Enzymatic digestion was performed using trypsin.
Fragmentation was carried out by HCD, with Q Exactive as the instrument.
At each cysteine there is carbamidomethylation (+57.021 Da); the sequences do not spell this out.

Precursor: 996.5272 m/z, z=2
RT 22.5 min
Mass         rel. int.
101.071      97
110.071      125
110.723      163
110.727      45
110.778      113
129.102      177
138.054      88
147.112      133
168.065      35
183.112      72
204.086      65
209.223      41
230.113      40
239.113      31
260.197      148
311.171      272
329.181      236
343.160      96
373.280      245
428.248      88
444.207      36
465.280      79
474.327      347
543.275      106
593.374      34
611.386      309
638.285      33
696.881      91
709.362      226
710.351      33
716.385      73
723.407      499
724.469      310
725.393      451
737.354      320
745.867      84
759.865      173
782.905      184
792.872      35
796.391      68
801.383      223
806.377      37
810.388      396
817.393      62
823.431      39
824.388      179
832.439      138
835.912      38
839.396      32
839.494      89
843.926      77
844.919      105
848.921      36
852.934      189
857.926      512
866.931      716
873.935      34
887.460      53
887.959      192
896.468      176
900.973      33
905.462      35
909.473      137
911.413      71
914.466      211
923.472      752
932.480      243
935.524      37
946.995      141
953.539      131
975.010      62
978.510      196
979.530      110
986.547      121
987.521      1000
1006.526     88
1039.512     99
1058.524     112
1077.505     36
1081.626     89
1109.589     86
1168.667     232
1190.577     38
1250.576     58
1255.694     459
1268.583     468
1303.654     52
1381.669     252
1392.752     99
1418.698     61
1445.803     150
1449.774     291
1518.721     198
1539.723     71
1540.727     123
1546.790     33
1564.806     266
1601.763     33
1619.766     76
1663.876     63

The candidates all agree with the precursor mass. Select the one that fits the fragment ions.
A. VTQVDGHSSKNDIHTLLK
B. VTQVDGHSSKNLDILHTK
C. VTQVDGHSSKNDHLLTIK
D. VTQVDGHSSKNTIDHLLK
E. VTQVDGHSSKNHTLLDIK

VTQVDGHSSKNDIHTLLK, labeled A. The counts of b and y ions that match are 36 for A, 26 for B, 31 for C, 29 for D and 26 for E.

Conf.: firm, 99%
Annotation:
101.071 Q immonium
110.071 H immonium
129.102 y1-H2O
147.112 y1
183.112 b2-H2O
230.113 internal TQ
239.113 internal HT
260.197 y2
311.171 b3-H2O
329.181 b3
343.160 internal QVD
373.280 y3
428.248 b4
444.207 internal TQVD
465.280 internal IHTL
474.327 y4
543.275 b5
593.374 y5-H2O
611.386 y5
696.881 y12^2+
709.362 a7
716.385 y13-H2O^2+
724.469 y6
725.393 y13^2+
737.354 b7
759.865 b14^2+
782.905 y14^2+
796.391 a8
801.383 b15-H2O^2+
806.377 b8-H2O
810.388 b15^2+
823.431 y15-H2O^2+
824.388 b8
832.439 y15^2+
839.494 y7
857.926 b16-H2O^2+
866.931 b16^2+
887.460 y16-H2O^2+
887.959 y16-NH3^2+
896.468 y16^2+
911.413 b9
914.466 b17-H2O^2+
923.472 b17^2+
935.524 y8-H2O
946.995 y17^2+
953.539 y8
987.521 precursor-H2O^2+
1039.512 b10
1081.626 y9
1168.667 y10
1250.576 b12-H2O
1255.694 y11
1268.583 b12
1381.669 b13
1392.752 y12
1449.774 y13
1518.721 b14
1546.790 y14-H2O
1564.806 y14
1601.763 b15-H2O
1619.766 b15
1663.876 y15